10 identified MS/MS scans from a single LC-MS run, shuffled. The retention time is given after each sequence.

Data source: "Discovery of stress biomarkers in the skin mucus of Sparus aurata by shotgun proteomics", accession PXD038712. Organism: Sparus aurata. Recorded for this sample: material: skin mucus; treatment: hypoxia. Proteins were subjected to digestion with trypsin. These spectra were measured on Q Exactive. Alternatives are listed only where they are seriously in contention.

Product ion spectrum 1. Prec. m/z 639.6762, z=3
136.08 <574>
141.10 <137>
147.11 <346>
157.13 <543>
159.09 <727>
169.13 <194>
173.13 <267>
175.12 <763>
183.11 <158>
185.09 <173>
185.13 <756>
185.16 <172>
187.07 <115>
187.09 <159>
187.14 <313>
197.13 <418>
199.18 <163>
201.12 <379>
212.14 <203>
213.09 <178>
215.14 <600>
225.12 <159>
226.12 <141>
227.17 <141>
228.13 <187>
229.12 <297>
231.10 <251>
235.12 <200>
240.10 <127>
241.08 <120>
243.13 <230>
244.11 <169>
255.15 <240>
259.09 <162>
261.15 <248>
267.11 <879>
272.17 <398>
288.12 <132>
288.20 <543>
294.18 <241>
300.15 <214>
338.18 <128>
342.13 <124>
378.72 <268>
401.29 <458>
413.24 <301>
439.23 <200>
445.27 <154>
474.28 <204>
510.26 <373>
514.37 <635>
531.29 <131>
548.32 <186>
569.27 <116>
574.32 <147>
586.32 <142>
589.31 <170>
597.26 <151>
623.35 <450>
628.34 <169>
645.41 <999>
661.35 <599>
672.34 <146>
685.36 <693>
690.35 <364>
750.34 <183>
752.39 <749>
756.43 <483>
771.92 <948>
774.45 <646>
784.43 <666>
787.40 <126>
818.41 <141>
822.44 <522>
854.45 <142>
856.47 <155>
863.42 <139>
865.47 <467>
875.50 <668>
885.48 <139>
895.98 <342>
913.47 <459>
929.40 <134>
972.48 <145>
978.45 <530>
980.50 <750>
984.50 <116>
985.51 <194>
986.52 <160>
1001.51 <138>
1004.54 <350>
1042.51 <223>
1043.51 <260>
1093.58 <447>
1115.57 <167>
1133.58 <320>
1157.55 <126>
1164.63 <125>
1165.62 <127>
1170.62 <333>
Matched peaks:
175.12 → y1
187.14 → a2
197.13 → b2-H2O
215.14 → b2
288.20 → y2
378.72 → y6-H2O^2
401.29 → y3
514.37 → y4
628.34 → b5
645.41 → y5
685.36 → b6
756.43 → y6-H2O
774.45 → y6
784.43 → b7
875.50 → y7
885.48 → a8
913.47 → b8
986.52 → y8-H2O
1004.54 → y8
1042.51 → b9
1043.51 → b9 M+1
1115.57 → y9-H2O
1133.58 → y9
Candidate peptides:
* TLREQGVEETEMLLLR, probability 99%
RT: 124.4 min

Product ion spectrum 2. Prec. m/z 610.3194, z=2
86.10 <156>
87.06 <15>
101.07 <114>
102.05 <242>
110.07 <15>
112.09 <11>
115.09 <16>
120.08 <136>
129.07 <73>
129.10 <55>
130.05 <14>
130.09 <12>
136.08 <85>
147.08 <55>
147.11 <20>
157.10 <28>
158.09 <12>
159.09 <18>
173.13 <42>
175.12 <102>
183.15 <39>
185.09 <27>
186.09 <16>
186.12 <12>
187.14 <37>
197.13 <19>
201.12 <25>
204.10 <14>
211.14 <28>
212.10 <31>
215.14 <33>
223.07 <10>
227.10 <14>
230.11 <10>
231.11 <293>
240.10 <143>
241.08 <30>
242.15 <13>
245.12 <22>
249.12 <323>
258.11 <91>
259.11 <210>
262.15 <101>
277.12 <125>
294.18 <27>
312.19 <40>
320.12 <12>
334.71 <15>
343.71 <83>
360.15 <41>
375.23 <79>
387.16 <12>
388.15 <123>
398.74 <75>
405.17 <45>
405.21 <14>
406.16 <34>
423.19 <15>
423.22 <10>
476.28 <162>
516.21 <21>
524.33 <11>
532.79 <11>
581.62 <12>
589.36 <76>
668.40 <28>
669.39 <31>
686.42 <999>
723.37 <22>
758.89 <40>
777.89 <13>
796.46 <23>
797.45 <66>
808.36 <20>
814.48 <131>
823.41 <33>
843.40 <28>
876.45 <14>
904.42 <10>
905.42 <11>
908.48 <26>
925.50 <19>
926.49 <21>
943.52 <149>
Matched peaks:
86.10 → Imm-L/I
101.07 → Imm-Q
102.05 → a1
112.09 → Imm-R-NH3
120.08 → Imm-F
158.09 → y1-NH3
173.13 → internal-IS-CO
175.12 → y1
183.15 → internal-PL-CO
187.14 → internal-LT-CO
197.13 → internal-LT-H2O
201.12 → internal-IS
211.14 → internal-PL
215.14 → internal-LT
230.11 → internal-EQ-CO
240.10 → internal-EQ-H2O
245.12 → y2-NH3
249.12 → a2
258.11 → internal-EQ
259.11 → b2-H2O
262.15 → y2
277.12 → b2
294.18 → internal-PLT-H2O
312.19 → internal-PLT
334.71 → y6-H2O^2
343.71 → y6^2
375.23 → y3
387.16 → internal-FEQ-H2O
388.15 → b3-H2O
398.74 → y7-H2O^2
405.17 → internal-FEQ
406.16 → b3
476.28 → y4
516.21 → b4-H2O
589.36 → y5
668.40 → y6-H2O
669.39 → y6-NH3
686.42 → y6
796.46 → y7-H2O
797.45 → y7-NH3
814.48 → y7
925.50 → y8-H2O
926.49 → y8-NH3
943.52 → y8
Candidate peptides:
* EFEQPLTISR, probability 99%
RT: 70.7 min

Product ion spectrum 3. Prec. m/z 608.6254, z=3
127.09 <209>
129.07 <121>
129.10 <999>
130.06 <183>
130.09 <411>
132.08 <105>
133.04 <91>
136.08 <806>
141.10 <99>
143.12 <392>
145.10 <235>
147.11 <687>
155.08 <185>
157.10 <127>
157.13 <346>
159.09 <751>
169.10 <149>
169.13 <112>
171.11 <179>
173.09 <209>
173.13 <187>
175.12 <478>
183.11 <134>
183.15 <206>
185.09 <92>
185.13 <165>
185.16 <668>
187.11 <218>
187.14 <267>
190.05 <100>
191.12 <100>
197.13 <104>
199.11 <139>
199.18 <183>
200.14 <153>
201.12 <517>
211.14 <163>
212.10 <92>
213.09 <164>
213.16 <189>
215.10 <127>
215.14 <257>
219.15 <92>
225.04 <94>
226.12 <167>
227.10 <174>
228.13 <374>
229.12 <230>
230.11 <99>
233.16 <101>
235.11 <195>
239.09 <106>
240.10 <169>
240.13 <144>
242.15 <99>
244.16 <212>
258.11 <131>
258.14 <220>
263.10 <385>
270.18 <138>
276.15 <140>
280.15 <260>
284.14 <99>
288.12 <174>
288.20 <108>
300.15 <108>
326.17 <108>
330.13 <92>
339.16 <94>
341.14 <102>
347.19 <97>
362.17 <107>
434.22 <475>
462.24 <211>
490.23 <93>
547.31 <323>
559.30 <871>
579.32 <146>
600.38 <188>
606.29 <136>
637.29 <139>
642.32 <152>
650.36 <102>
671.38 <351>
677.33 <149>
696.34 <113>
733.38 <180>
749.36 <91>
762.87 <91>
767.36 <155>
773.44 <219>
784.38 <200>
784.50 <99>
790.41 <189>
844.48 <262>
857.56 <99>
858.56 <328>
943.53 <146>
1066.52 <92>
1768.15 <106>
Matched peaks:
129.10 → y1-H2O
130.09 → y1-NH3
147.11 → y1
159.09 → Imm-W
235.11 → a2
258.14 → y2-H2O
263.10 → b2
276.15 → y2
347.19 → y3
362.17 → b3
434.22 → y4
490.23 → b4
547.31 → y5
637.29 → b5
733.38 → y6
Candidate peptides:
* FDVQFPENNWISAEK, probability 99%
RT: 130.7 min

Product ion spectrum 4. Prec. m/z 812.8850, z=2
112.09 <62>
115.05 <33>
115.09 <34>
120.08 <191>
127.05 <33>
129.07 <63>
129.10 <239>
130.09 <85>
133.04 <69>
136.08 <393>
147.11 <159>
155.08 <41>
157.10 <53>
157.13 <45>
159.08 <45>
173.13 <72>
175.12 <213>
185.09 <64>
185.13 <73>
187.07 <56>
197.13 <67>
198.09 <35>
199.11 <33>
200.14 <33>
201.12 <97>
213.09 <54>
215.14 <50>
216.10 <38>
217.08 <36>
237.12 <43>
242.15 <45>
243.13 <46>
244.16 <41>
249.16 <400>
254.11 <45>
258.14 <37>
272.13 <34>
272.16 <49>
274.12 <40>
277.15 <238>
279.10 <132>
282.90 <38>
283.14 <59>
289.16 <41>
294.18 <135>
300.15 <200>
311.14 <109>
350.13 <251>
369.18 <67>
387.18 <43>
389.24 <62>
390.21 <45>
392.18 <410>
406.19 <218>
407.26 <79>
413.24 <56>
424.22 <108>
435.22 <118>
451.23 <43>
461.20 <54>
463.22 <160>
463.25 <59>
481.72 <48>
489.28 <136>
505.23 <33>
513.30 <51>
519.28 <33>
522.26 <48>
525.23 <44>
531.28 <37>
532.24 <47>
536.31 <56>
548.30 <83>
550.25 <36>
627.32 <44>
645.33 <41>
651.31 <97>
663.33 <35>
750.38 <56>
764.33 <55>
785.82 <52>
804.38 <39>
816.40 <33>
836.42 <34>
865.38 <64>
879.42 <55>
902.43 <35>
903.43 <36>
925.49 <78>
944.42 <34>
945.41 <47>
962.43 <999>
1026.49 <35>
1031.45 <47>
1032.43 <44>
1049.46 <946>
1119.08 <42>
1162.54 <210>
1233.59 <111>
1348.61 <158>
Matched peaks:
112.09 → Imm-R-NH3
133.04 → Imm-C(cam)
136.08 → Imm-Y
157.10 → internal-SP-CO
157.13 → internal-AL-CO
159.08 → internal-DA-CO
173.13 → internal-LS-CO
175.12 → y1
185.09 → internal-SP
185.13 → internal-AL
187.07 → internal-DA
198.09 → internal-TN-H2O
199.11 → internal-PT
201.12 → internal-LS
216.10 → internal-TN
249.16 → a2
272.13 → y2-NH3
272.16 → internal-ALS
277.15 → b2
279.10 → internal-YD
289.16 → y2
300.15 → internal-DAL
350.13 → internal-YDA
387.18 → internal-DALS
390.21 → y3
392.18 → b3
435.22 → a4
463.22 → b4
481.72 → y8^2
489.28 → y4
525.23 → y9^2
663.33 → b6
764.33 → y6
865.38 → y7
944.42 → y8-H2O
945.41 → y8-NH3
962.43 → y8
1031.45 → y9-H2O
1032.43 → y9-NH3
1049.46 → y9
1162.54 → y10
1233.59 → y11
1348.61 → y12
Candidate peptides:
* LYDALSPTC[+57.0215]DVTNR, probability 99%
RT: 73.9 min

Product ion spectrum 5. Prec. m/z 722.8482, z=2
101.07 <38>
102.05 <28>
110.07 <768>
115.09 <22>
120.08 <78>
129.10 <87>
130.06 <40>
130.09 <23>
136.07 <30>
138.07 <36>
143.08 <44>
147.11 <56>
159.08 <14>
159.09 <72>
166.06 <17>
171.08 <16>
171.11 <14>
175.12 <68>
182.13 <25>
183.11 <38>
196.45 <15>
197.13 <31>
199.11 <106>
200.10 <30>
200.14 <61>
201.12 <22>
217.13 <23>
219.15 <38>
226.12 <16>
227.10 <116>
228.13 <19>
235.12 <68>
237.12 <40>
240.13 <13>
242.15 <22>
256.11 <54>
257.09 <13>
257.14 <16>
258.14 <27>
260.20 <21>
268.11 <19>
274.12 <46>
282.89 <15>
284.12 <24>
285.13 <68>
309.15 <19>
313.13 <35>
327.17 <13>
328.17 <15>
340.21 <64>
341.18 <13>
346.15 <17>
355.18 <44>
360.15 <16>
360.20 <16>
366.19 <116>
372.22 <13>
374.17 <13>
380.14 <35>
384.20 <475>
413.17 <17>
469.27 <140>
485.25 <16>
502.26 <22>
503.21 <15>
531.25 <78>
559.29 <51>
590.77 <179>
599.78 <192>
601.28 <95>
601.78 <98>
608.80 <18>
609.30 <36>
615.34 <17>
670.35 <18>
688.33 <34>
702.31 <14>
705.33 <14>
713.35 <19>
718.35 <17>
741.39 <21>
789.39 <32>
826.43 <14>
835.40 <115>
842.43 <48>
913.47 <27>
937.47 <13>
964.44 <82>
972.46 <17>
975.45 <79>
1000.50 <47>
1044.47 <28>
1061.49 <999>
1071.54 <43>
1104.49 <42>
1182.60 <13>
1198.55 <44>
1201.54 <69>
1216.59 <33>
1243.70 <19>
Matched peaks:
101.07 → Imm-Q
102.05 → Imm-E
110.07 → Imm-H
120.08 → Imm-F
175.12 → y1
199.11 → internal-PE-CO
200.10 → internal-QA
219.15 → a2
227.10 → internal-PE
235.12 → internal-HP
257.14 → internal-FH-CO
285.13 → internal-FH
360.20 → y3
366.19 → b3-H2O
374.17 → internal-PEF
384.20 → b3
503.21 → internal-PEFE
531.25 → y9^2
559.29 → y5
590.77 → y10-H2O^2
599.78 → y10^2
688.33 → y6
702.31 → internal-PEFEQA
835.40 → y7
964.44 → y8
1044.47 → y9-NH3
1061.49 → y9
1198.55 → y10
Candidate peptides:
* VFHPEFEQAGQR, probability 90%
RT: 46.6 min

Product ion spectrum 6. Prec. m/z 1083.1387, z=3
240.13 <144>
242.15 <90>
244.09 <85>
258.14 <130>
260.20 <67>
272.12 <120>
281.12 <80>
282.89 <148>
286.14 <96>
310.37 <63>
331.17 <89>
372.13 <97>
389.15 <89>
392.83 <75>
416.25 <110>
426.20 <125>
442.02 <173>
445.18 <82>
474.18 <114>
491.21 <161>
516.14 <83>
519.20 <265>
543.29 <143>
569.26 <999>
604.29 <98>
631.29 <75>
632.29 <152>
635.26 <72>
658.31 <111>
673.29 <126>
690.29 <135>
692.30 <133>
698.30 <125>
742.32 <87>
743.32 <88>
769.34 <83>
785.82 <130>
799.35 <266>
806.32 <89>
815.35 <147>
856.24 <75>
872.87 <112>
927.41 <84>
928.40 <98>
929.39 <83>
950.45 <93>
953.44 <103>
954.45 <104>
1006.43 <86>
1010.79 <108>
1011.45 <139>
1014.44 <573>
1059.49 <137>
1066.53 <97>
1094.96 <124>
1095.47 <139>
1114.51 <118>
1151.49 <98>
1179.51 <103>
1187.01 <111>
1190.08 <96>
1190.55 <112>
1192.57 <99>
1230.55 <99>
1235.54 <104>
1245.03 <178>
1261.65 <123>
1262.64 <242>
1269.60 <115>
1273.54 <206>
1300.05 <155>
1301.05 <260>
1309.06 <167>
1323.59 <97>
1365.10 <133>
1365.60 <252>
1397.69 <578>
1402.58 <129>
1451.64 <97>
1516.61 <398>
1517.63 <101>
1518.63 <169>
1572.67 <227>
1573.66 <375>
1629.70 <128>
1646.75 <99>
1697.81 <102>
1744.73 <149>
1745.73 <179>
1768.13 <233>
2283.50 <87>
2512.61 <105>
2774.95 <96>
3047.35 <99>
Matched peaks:
242.15 → internal-ALG
372.13 → b4
389.15 → internal-C[+57.0215]ID
445.18 → internal-LGNC[+57.0215]
491.21 → a5
519.20 → b5
543.29 → internal-PGFIQ
569.26 → y4
604.29 → a6
632.29 → b6
658.31 → internal-PGFIQD
698.30 → y5
742.32 → b7-H2O
743.32 → b7-NH3
799.35 → y6
815.35 → y13^2
872.87 → y14^2
927.41 → y7
928.40 → b9-H2O
929.39 → b9-NH3
1014.44 → y8
1059.49 → b10
1094.96 → y18^2
1151.49 → y19^2
1187.01 → y20^2
1230.55 → b12
1235.54 → y21-H2O^2
1273.54 → y10
1300.05 → y22-NH3^2
1365.10 → y23^2
1365.60 → y23^2 M+1
1402.58 → y11
1516.61 → y12
1629.70 → y13
1744.73 → y14
1745.73 → y14 M+1
Candidate peptides:
* C[+57.0215]GPGFIQDALGNC[+57.0215]IDINEC[+57.0215]VSQTEPC[+57.0215]HR, probability 99%
RT: 128.6 min

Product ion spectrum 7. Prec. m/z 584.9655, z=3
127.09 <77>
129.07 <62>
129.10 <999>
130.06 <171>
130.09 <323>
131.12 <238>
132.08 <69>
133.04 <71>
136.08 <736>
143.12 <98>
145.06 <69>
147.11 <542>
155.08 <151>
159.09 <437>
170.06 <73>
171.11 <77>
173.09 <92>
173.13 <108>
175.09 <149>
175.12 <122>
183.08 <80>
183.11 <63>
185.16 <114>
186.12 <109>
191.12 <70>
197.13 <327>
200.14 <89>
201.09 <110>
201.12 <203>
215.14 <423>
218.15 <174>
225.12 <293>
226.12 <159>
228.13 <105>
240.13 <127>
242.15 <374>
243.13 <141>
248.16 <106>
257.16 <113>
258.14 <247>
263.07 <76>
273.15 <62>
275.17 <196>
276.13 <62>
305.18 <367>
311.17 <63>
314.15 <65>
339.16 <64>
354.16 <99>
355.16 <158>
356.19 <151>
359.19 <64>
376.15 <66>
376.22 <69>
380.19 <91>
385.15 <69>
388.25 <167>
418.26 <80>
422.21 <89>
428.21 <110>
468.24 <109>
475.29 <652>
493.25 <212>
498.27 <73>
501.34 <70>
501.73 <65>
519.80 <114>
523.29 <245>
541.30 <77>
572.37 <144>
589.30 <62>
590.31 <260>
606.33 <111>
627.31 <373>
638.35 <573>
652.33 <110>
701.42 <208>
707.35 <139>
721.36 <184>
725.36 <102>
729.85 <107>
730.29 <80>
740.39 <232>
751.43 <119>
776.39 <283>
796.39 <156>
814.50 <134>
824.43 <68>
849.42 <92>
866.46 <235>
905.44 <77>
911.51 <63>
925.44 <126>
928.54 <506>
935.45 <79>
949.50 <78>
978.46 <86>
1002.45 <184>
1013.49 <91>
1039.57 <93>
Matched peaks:
129.10 → y1-H2O
130.09 → y1-NH3
136.08 → Imm-Y
145.06 → b2
147.11 → y1
200.14 → y2-H2O
201.12 → y2-NH3
218.15 → y2
240.13 → internal-GIS-H2O
258.14 → internal-GIS
273.15 → b3
305.18 → y3
314.15 → b6^2
355.16 → internal-PQE
376.15 → internal-LM[+15.9949]D
376.22 → y7^2
418.26 → y4
468.24 → internal-PQEL
475.29 → y5
498.27 → b5
501.73 → b9^2
627.31 → b6
638.35 → y6
740.39 → b7
751.43 → y7
796.39 → y14-NH3^2
824.43 → y15-H2O^2
866.46 → y8
949.50 → y9-CH4SO
1002.45 → b9
1013.49 → y9
Candidate peptides:
* SGKPQELM[+15.9949]DLYGISAK, probability 99%
RT: 95.5 min

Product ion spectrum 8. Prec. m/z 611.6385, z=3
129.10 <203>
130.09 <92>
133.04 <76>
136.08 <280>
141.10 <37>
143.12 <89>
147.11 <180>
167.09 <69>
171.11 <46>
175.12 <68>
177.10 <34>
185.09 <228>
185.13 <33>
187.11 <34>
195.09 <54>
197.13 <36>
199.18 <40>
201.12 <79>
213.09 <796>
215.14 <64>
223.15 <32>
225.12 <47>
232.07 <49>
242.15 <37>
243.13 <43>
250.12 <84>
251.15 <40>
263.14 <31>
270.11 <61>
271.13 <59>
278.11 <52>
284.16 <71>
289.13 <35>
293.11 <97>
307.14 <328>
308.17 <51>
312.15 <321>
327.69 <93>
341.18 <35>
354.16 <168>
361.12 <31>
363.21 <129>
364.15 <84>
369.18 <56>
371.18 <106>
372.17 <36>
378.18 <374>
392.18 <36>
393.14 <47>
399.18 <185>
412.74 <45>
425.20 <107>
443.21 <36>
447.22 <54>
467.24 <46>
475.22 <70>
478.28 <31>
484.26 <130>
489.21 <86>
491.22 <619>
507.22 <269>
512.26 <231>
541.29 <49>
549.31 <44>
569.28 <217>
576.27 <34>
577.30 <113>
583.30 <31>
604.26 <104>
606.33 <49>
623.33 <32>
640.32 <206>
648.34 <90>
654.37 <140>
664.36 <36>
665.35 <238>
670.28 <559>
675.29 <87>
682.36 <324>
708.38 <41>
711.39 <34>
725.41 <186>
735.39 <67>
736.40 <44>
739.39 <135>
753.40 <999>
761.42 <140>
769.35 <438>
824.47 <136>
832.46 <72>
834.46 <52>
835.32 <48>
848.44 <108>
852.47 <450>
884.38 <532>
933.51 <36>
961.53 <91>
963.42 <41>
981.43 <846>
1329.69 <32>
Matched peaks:
129.10 → y1-H2O
130.09 → y1-NH3
133.04 → Imm-C(cam)
136.08 → Imm-Y
143.12 → internal-IG-CO
147.11 → y1
167.09 → internal-GH-CO
171.11 → internal-IG
177.10 → a2
185.09 → internal-PD-CO
185.13 → internal-IA
195.09 → internal-GH
197.13 → internal-VP
213.09 → internal-PD
223.15 → internal-HI-CO
232.07 → internal-AC[+57.0215]
242.15 → internal-GIA
251.15 → internal-HI
263.14 → internal-VY
289.13 → y2-H2O
293.11 → internal-YE
307.14 → y2
308.17 → internal-GHI
312.15 → internal-VPD
361.12 → internal-EAC[+57.0215]
364.15 → internal-YEA
371.18 → a4
378.18 → y3
392.18 → internal-VYE
399.18 → b4
475.22 → internal-PDVY
484.26 → a5
489.21 → y4-H2O
491.22 → y8^2
507.22 → y4
512.26 → b5
541.29 → a6
569.28 → b6
576.27 → y10^2
604.26 → internal-PDVYE
654.37 → a7
664.36 → b7-H2O
670.28 → y5
675.29 → internal-PDVYEA
682.36 → b7
725.41 → a8
735.39 → b8-H2O
753.40 → b8
769.35 → y6
824.47 → a9
834.46 → b9-H2O
852.47 → b9
884.38 → y7
963.42 → y8-H2O
981.43 → y8
Candidate peptides:
* GFGHIGIAVPDVYEAC[+57.0215]K, probability 99%
RT: 110.6 min

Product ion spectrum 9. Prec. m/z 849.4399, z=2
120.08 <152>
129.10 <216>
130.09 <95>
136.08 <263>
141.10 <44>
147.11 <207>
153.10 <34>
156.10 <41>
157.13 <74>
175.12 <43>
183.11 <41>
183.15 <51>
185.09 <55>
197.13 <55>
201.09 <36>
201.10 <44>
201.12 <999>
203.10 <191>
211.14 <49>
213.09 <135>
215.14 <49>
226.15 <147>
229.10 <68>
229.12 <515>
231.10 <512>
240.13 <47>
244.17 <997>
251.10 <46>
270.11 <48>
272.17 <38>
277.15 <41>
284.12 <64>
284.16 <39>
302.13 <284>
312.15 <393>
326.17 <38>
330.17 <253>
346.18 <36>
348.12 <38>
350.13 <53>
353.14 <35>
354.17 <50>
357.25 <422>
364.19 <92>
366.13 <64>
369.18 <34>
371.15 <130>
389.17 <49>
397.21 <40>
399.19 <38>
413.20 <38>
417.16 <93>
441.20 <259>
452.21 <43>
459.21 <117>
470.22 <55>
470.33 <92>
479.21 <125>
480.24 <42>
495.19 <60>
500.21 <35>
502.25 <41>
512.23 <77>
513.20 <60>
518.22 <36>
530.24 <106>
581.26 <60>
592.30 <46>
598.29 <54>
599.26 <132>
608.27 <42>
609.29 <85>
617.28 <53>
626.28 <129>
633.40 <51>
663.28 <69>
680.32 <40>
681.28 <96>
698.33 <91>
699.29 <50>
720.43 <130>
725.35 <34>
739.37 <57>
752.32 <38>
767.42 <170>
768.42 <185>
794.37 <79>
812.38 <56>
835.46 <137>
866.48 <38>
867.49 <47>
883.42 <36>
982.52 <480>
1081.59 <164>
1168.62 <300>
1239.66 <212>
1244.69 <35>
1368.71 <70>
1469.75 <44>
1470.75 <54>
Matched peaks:
120.08 → Imm-F
129.10 → y1-H2O
130.09 → y1-NH3
136.08 → Imm-Y
147.11 → y1
183.15 → internal-LP-CO
197.13 → internal-IT-H2O
201.09 → internal-EA
201.12 → a2
203.10 → internal-TE-CO
211.14 → internal-LP
213.09 → internal-TE-H2O
215.14 → internal-IT
226.15 → y2-H2O
229.12 → b2
231.10 → internal-TE
244.17 → y2
251.10 → internal-SY
277.15 → internal-YI
284.12 → internal-TEA-H2O
302.13 → internal-TEA
312.15 → b3-H2O
330.17 → b3
346.18 → internal-SYI-H2O
348.12 → internal-DSY-H2O
350.13 → internal-FDS
357.25 → y3
364.19 → internal-SYI
366.13 → internal-DSY
389.17 → internal-TEAS
441.20 → b4-H2O
459.21 → b4
470.33 → y4
479.21 → internal-DSYI
502.25 → a5
512.23 → b5-H2O
513.20 → internal-FDSY
530.24 → b5
599.26 → b6-H2O
617.28 → b6
633.40 → y5
698.33 → b7-H2O
720.43 → y6
835.46 → y7
982.52 → y8
1081.59 → y9
1168.62 → y10
1239.66 → y11
1368.71 → y12
1469.75 → y13
1470.75 → y13 M+1
Candidate peptides:
* DITEASVFDSYILPK, probability 90%
RT: 143.5 min

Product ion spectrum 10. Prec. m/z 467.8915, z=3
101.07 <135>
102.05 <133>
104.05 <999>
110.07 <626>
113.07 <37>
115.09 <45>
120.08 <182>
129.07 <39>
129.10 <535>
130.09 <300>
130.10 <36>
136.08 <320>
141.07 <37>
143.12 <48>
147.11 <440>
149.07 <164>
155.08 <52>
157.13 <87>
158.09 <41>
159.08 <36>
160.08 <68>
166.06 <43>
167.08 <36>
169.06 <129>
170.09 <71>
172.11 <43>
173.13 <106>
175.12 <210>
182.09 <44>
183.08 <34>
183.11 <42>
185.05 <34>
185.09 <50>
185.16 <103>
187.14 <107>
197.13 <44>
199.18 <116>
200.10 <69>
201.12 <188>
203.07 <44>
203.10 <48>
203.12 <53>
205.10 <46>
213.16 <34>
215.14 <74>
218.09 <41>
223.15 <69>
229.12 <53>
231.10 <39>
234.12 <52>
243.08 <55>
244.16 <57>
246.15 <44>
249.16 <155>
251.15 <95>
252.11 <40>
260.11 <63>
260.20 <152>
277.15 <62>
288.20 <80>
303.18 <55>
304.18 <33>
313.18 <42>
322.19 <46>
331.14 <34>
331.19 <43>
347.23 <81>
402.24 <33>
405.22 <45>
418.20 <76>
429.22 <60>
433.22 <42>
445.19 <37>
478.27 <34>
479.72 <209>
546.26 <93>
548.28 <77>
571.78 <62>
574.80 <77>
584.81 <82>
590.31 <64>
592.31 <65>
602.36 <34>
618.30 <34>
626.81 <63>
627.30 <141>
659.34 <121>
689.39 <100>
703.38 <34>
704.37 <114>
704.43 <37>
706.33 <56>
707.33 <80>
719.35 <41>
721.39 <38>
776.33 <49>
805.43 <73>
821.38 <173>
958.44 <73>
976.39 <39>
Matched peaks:
101.07 → Imm-Q
104.05 → Imm-M
110.07 → Imm-H
129.10 → y1-H2O
130.09 → y1-NH3
147.11 → y1
243.08 → b2-NH3
260.11 → b2
260.20 → y2
313.18 → internal-QAL
322.19 → internal-ALH
331.14 → b3
347.23 → y3
478.27 → y4
479.72 → y8^2
571.78 → y10^2
592.31 → y5
626.81 → y11-H2O^2
627.30 → y11-NH3^2
821.38 → y7
958.44 → y8
Candidate peptides:
* MQALHNDNMSLK, probability 99%
RT: 36.2 min